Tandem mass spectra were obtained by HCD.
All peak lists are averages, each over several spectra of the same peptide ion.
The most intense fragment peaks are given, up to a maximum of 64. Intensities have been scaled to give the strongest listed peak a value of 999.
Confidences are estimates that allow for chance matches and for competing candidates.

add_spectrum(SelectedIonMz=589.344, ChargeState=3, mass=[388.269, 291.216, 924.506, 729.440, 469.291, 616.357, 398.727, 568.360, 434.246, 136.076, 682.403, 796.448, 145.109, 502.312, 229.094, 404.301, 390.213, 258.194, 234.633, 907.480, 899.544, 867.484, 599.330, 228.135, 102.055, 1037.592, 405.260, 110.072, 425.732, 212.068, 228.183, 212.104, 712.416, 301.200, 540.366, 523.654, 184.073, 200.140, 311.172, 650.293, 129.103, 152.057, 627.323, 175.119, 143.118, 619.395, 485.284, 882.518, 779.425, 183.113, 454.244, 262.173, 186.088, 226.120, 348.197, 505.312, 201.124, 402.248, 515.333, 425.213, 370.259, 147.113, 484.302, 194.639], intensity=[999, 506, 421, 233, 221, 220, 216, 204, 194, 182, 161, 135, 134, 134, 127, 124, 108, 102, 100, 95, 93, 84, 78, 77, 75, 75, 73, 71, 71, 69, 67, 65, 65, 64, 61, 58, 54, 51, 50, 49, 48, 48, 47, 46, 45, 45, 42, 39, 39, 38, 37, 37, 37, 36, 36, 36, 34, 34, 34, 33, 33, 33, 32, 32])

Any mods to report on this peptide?
Yes, it is modified: an iTRAQ 4-plex tag on the N-terminus and an iTRAQ 4-plex tag on K14.

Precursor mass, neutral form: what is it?
Computed: 1765.010 Da. Method: (m/z − 1.00728) × 3.

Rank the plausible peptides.
[iTRAQ4plex]-LPNVNNAGILNNPK[iTRAQ4plex], 0.99

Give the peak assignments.
m/z 291.216: y1
m/z 388.269: y2
m/z 194.639: y2(2+)
m/z 502.312: y3
m/z 616.357: y4
m/z 729.440: y5
m/z 899.544: y7
m/z 258.194: b1
m/z 469.291: b3
m/z 568.360: b4
m/z 682.403: b5
m/z 796.448: b6
m/z 867.484: b7
m/z 924.506: b8
m/z 1037.592: b9
m/z 370.259: y2-H2O
m/z 484.302: y3-H2O
m/z 485.284: y3-NH3
m/z 599.330: y4-NH3
m/z 712.416: y5-NH3
m/z 882.518: y7-NH3
m/z 779.425: b6-NH3
m/z 907.480: b8-NH3
m/z 540.366: a4
m/z 186.088: NA internal
m/z 200.140: LN-CO internal
m/z 212.104: PN internal
m/z 228.135: LN internal
m/z 229.094: NN internal
m/z 311.172: PNV internal
m/z 425.213: PNVN internal
m/z 145.109: cleaved tag

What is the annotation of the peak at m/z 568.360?
The ion b4 gives the peak at m/z 568.360; it corresponds to the first 4 residues (LPNV), charge 1+.

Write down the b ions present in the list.
b1, b3, b4, b5, b6, b7, b8 and b9.